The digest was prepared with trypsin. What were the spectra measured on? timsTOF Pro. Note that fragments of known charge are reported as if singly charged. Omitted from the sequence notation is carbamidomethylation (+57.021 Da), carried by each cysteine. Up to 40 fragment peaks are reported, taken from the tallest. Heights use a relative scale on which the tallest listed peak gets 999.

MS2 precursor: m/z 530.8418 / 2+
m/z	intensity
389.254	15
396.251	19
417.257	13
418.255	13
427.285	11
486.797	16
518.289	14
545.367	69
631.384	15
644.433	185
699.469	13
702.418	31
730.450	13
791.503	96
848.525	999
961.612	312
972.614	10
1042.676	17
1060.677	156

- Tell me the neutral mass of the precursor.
  1059.669 Da. Working: subtract the proton mass 1.00728 from the m/z, then multiply by 2.

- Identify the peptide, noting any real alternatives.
  VLGFVK[+86.0368]LAK [0.85]

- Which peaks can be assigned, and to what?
  396.25  y6^2
545.37  y4
644.43  y5
730.45  b6
791.50  y6
848.53  y7
961.61  y8
1060.68  precursor